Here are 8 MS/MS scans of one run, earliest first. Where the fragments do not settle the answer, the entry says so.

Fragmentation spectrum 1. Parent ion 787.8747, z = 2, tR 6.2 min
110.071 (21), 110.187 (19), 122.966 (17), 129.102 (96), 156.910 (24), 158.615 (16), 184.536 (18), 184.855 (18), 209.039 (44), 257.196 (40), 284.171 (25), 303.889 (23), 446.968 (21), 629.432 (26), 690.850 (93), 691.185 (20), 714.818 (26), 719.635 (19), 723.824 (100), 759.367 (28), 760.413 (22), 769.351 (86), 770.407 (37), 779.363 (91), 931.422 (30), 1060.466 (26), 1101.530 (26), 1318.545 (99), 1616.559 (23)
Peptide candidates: {"KKEEEATEW[Dioxidation]QHK": "probable"}
Fragment assignments:
- 110.071: immonium H
- 129.102: y1-H2O
- 257.196: b2
- 284.171: y2
- 714.818: b11 2+
- 723.824: y11 2+
- 779.363: parent-NH3 2+
- 931.422: y7
- 1060.466: y8
- 1318.545: y10

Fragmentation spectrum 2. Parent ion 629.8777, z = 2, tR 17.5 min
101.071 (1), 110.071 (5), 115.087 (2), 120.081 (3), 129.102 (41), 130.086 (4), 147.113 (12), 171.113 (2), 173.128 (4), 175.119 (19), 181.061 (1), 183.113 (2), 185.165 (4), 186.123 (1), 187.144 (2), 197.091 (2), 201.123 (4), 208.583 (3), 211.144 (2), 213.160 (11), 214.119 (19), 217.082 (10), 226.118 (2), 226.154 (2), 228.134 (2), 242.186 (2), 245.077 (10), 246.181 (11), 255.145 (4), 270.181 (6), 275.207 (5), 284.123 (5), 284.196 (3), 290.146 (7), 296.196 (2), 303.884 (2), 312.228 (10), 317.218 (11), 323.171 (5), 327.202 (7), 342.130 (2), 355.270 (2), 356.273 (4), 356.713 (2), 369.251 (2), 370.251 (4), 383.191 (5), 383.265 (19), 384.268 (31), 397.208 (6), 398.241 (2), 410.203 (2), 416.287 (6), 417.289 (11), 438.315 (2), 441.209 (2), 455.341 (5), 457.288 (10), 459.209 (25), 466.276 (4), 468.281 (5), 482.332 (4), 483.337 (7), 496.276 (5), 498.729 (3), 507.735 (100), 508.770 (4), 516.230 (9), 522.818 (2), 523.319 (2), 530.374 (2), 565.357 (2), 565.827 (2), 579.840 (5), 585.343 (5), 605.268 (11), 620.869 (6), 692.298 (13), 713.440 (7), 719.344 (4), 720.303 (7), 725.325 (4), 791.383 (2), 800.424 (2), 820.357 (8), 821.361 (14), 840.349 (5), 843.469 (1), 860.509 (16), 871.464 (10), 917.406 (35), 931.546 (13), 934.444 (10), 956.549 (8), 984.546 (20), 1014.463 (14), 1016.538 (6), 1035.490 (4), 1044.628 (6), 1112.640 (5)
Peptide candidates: {"VNLAFKQPGKR via the M+1 peak": "confident"}
Fragment assignments:
- 101.071: immonium Q
- 120.081: immonium F
- 175.119: y1
- 186.123: a2
- 197.091: b2-NH3
- 214.119: b2
- 327.202: b3
- 398.241: b4
- 457.288: y4
- 466.276: y8 2+
- 522.818: y9 2+
- 523.319: y9 2+ iso1
- 579.840: y10 2+
- 585.343: y5
- 713.440: y6
- 860.509: y7
- 931.546: y8
- 1044.628: y9

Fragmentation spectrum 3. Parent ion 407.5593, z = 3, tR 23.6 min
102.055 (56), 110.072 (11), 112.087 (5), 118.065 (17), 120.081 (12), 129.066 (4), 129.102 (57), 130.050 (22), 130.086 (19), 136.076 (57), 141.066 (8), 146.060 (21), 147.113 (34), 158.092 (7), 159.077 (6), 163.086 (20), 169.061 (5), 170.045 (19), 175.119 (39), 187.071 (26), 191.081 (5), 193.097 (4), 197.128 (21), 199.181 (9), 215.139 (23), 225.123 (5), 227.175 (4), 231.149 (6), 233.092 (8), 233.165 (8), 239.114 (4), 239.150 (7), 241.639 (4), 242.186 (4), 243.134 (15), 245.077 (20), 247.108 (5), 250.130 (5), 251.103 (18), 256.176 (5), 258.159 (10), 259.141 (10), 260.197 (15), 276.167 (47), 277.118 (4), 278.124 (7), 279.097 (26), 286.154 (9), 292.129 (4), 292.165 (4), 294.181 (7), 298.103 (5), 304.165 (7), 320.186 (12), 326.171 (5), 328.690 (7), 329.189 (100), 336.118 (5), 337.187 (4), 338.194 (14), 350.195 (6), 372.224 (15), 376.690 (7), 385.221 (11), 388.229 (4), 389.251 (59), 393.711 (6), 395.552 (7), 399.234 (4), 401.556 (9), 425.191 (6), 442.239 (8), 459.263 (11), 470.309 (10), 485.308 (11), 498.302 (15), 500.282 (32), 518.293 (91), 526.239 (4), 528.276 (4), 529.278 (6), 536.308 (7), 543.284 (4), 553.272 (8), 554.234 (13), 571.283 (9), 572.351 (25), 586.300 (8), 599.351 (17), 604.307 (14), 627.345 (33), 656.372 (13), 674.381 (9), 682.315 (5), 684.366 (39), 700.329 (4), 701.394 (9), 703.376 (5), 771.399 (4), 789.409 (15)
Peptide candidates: {"W[Trp->Kynurenin]LKDGVELTR": "probable"}
Fragment assignments:
- 102.055: immonium E
- 112.087: immonium R-NH3
- 158.092: y1-NH3
- 163.086: a1
- 175.119: y1
- 258.159: y2-H2O
- 259.141: y2-NH3
- 276.167: y2
- 286.154: b2-H2O
- 304.165: b2
- 328.690: y6-H2O 2+
- 372.224: y3-NH3
- 389.251: y3
- 401.556: parent-H2O 3+
- 500.282: y4-H2O
- 518.293: y4
- 529.278: b4-H2O
- 586.300: b5-H2O
- 599.351: y5-H2O
- 604.307: b5
- 656.372: y6-H2O
- 674.381: y6
- 703.376: b6
- 771.399: y7-H2O
- 789.409: y7

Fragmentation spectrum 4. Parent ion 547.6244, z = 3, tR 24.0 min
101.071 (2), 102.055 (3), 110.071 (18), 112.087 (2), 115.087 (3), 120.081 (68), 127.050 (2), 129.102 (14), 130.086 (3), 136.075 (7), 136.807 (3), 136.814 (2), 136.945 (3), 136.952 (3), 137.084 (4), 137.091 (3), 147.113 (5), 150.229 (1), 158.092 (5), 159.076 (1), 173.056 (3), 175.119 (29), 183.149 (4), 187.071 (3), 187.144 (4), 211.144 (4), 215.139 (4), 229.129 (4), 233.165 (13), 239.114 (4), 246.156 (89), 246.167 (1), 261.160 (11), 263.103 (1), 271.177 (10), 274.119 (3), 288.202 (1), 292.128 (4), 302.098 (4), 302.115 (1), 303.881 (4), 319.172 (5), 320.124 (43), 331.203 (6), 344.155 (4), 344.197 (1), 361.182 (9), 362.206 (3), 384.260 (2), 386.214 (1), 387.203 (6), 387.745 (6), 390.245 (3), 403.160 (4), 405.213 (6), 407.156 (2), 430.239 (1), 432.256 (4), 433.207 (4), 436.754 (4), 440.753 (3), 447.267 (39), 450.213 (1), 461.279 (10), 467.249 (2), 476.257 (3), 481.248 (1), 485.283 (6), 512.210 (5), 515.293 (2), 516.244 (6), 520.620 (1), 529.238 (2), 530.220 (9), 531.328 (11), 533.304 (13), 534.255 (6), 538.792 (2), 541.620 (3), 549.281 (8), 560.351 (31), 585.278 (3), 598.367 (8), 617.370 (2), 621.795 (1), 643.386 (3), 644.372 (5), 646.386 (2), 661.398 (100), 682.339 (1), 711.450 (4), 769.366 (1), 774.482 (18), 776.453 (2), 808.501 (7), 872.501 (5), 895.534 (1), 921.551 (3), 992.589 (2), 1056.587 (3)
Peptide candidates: {"HTW[Dioxidation]KPSPLIVM[Oxidation]QR": "possible"}
Fragment assignments:
- 101.071: immonium Q
- 110.071: immonium H
- 112.087: immonium R-NH3
- 158.092: y1-NH3
- 175.119: y1
- 239.114: b2
- 386.214: y3-CH4SO
- 436.754: y7 2+
- 450.213: y3
- 481.248: b8-H2O 2+
- 485.283: y4-CH4SO
- 541.620: parent-H2O 3+
- 549.281: y4
- 585.278: b4
- 598.367: y5-CH4SO
- 711.450: y6-CH4SO
- 769.366: b6
- 808.501: y7-CH4SO
- 872.501: y7
- 895.534: y8-CH4SO
- 992.589: y9-CH4SO
- 1056.587: y9

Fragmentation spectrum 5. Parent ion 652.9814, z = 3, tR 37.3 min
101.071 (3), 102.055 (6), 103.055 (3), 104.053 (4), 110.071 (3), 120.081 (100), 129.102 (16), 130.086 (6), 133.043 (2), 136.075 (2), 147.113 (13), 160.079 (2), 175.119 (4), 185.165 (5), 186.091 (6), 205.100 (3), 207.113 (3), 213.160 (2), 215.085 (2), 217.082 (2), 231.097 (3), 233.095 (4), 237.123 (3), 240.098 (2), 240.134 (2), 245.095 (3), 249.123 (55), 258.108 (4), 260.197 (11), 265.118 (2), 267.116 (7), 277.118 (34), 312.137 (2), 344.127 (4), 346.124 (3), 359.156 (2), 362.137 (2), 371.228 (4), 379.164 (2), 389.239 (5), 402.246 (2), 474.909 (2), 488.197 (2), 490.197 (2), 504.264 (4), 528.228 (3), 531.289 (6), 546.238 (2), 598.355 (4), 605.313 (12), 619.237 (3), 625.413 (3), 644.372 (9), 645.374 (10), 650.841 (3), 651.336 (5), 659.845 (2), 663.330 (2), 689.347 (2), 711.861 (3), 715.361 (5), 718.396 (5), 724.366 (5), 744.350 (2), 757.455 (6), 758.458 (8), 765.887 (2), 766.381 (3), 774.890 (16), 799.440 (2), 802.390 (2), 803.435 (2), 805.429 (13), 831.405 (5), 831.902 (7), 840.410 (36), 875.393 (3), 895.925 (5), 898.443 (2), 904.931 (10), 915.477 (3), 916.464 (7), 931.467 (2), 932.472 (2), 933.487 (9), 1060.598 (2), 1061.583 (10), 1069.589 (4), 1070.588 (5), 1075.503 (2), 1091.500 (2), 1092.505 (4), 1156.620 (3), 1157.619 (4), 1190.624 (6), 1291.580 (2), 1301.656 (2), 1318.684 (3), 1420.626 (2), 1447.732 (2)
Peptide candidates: {"FEMTEQEKQSITDELK via the M+1 peak": "confident"}
Fragment assignments:
- 101.071: immonium Q
- 102.055: immonium E
- 104.053: immonium M
- 120.081: immonium F
- 129.102: y1-H2O
- 130.086: y1-NH3
- 147.113: y1
- 205.100: internal MT-CO
- 215.085: internal MT-H2O
- 217.082: internal TD
- 231.097: internal TE
- 233.095: internal MT
- 240.098: internal EQ-H2O
- 249.123: a2
- 258.108: internal EQ
- 260.197: y2
- 277.118: b2
- 344.127: internal EMT-H2O
- 346.124: internal TDE
- 359.156: internal TEQ
- 362.137: internal EMT
- 371.228: y3-H2O
- 389.239: y3
- 488.197: internal TEQE
- 490.197: internal MTEQ
- 504.264: y4
- 531.289: y9 2+
- 605.313: y5
- 650.841: y11-H2O 2+
- 651.336: y11-NH3 2+
- 659.845: y11 2+
- 715.361: y12-H2O 2+
- 718.396: y6
- 724.366: y12 2+
- 765.887: y13-H2O 2+
- 766.381: y13-NH3 2+
- 774.890: y13 2+
- 805.429: y7
- 831.405: y14-H2O 2+
- 831.902: y14-NH3 2+
- 840.410: y14 2+
- 895.925: y15-H2O 2+
- 904.931: y15 2+
- 915.477: y8-H2O
- 916.464: y8-NH3
- 933.487: y8
- 1061.583: y9
- 1190.624: y10
- 1301.656: y11-NH3
- 1318.684: y11
- 1447.732: y12

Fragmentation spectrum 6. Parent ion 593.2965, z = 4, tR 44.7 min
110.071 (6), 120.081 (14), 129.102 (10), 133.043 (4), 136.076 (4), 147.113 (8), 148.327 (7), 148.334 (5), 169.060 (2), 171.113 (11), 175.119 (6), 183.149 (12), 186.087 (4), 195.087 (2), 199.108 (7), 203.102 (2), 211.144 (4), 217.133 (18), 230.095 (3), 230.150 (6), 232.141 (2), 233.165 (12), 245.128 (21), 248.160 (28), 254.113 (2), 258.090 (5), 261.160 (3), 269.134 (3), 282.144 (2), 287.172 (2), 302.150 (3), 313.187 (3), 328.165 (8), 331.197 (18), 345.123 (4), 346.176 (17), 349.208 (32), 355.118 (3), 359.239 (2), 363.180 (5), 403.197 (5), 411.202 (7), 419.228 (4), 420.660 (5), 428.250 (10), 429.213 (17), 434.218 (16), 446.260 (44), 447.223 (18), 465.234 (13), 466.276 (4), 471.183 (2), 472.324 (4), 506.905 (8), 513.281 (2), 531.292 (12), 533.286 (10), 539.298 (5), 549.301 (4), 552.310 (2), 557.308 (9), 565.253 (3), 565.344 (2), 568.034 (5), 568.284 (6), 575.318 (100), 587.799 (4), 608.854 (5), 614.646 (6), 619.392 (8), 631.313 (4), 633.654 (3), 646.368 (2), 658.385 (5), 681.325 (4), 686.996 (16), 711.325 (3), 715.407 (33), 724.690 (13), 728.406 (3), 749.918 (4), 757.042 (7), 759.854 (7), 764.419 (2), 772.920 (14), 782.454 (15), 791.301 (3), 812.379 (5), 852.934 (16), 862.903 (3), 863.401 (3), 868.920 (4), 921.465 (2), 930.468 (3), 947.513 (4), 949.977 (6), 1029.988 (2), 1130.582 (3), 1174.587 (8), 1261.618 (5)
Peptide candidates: {"TPLC[Carbamidomethyl]GHC[Carbamidomethyl]N[Deamidated]NVIRGPFLVAMGR": "confident"}
Fragment assignments:
- 110.071: immonium H
- 120.081: immonium F
- 133.043: immonium C(cam)
- 171.113: a2
- 175.119: y1
- 199.108: b2
- 232.141: y2
- 302.150: internal GPF
- 355.118: internal C[Carbamidomethyl]GH
- 363.180: y3
- 434.218: y4
- 471.183: b8 2+
- 533.286: y5
- 552.310: y10 2+
- 565.253: internal PLC[Carbamidomethyl]GH
- 568.034: y20 4+
- 568.284: y20 4+ iso1
- 608.854: y11 2+
- 614.646: y16 3+
- 633.654: y17 3+
- 646.368: y6
- 658.385: y12 2+
- 686.996: y18 3+
- 715.407: y13 2+
- 724.690: y19 3+
- 757.042: y20 3+
- 772.920: y14 2+
- 852.934: y15 2+
- 862.903: b15 2+
- 863.401: b15 2+ iso1
- 921.465: y16 2+
- 947.513: y9
- 949.977: y17 2+
- 1029.988: y18 2+

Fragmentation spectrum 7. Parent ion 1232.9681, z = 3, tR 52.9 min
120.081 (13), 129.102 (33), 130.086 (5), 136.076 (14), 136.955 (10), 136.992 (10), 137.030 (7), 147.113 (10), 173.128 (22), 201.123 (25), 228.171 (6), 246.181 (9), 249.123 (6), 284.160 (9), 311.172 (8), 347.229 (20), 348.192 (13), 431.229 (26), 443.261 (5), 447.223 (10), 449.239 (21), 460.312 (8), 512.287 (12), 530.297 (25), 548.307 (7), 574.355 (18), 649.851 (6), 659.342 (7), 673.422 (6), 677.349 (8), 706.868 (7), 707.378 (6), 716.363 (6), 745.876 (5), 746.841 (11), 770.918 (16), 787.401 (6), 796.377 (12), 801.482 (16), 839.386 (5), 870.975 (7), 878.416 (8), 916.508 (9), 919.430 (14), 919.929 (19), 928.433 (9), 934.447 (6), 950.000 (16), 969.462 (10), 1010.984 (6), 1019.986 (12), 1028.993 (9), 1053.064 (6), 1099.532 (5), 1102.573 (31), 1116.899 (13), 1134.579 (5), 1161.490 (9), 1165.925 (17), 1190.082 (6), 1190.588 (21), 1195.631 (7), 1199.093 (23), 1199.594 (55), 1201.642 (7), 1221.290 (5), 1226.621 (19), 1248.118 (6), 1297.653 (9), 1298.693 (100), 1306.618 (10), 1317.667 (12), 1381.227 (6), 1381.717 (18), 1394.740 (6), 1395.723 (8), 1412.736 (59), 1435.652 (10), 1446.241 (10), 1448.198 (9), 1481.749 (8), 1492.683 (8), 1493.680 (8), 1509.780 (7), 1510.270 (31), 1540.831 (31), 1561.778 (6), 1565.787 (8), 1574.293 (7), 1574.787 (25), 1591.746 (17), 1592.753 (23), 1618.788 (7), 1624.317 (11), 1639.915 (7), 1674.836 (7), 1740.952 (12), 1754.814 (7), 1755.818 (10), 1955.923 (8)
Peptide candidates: {"SIFTVEGAEKEDEGVYTVTVKNPVGEDQVNLTVK via the M+2 peak": "confident"}
Fragment assignments:
- 120.081: immonium F
- 129.102: y1-H2O
- 130.086: y1-NH3
- 136.076: immonium Y
- 147.113: y1
- 173.128: a2
- 201.123: b2
- 228.171: y2-H2O
- 246.181: y2
- 249.123: internal FT
- 311.172: internal NPV
- 347.229: y3
- 348.192: b3
- 431.229: b4-H2O
- 443.261: internal TVKN
- 449.239: b4
- 460.312: y4
- 530.297: b5-H2O
- 548.307: b5
- 574.355: y5
- 649.851: y12 2+
- 659.342: b6-H2O
- 673.422: y6
- 677.349: b6
- 706.868: y13 2+
- 716.363: b7-H2O
- 746.841: b14 2+
- 770.918: y14 2+
- 787.401: b8-H2O
- 796.377: b15 2+
- 801.482: y7
- 870.975: y16 2+
- 916.508: y8
- 919.430: b17-H2O 2+
- 919.929: b17-H2O 2+ iso1
- 928.433: b17 2+
- 934.447: b9
- 969.462: b18-NH3 2+
- 1019.986: b19-NH3 2+
- 1102.573: y10
- 1190.082: b22-H2O 2+
- 1190.588: b22-NH3 2+
- 1199.093: b22 2+
- 1199.594: b22 2+ iso1
- 1201.642: y11
- 1226.621: parent-NH3 3+
- 1298.693: y12
- 1306.618: b12
- 1381.227: y25 2+
- 1381.717: y25 2+ iso1
- 1412.736: y13
- 1435.652: b13
- 1492.683: b14
- 1493.680: b14 iso1
- 1540.831: y14
- 1565.787: y29-NH3 2+
- 1574.293: y29 2+
- 1574.787: y29 2+ iso1
- 1591.746: b15
- 1592.753: b15 iso1
- 1674.836: b31 2+
- 1740.952: y16
- 1754.814: b16
- 1755.818: b16 iso1

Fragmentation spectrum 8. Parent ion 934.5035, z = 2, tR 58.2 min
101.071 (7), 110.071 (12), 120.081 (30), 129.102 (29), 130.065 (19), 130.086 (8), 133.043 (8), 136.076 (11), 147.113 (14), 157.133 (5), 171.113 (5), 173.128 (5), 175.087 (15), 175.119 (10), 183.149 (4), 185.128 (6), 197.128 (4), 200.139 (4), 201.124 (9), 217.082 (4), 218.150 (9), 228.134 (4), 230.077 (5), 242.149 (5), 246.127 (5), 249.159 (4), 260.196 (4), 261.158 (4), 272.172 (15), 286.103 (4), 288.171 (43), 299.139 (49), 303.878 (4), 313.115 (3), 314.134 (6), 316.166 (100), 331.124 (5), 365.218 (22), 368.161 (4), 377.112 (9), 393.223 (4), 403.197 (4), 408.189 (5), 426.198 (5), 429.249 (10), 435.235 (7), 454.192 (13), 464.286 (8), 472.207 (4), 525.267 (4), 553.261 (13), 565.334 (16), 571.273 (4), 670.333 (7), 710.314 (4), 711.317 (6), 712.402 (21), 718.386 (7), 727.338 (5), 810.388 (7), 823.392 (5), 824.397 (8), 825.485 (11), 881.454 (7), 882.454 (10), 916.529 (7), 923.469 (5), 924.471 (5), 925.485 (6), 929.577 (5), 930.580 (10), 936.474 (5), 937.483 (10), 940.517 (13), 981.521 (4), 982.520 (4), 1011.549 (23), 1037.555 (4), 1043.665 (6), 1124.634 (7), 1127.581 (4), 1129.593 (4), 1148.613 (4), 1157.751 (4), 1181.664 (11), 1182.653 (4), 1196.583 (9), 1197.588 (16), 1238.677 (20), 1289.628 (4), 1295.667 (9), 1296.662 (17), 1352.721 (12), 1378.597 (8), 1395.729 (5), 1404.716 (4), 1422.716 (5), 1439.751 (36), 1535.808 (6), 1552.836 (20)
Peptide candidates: {"LW[Oxidation]ISNGGLADIFTVFAK": "likely"}
Fragment assignments:
- 120.081: immonium F
- 129.102: y1-H2O
- 130.086: y1-NH3
- 147.113: y1
- 157.133: internal LA-CO
- 171.113: internal GL
- 185.128: internal LA
- 200.139: y2-H2O
- 201.124: y2-NH3
- 218.150: y2
- 228.134: internal GGL
- 242.149: internal GLA
- 261.158: internal IF
- 288.171: a2
- 316.166: b2
- 365.218: y3
- 403.197: internal W[Oxidation]IS
- 429.249: b3
- 464.286: y4
- 565.334: y5
- 712.402: y6
- 727.338: b7-NH3
- 825.485: y7
- 940.517: y8
- 1011.549: y9
- 1124.634: y10
- 1181.664: y11
- 1238.677: y12
- 1352.721: y13
- 1404.716: b13
- 1422.716: y14-NH3
- 1439.751: y14
- 1535.808: y15-NH3
- 1552.836: y15

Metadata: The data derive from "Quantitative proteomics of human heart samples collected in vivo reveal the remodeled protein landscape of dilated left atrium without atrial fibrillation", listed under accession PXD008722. Sample species: Homo sapiens. Sample conditions: material: right atrium biopsy; clinical group: mitral valve regurgitation; fraction: 6. The peptides result from digestion with trypsin. Instrument: Q Exactive, HCD.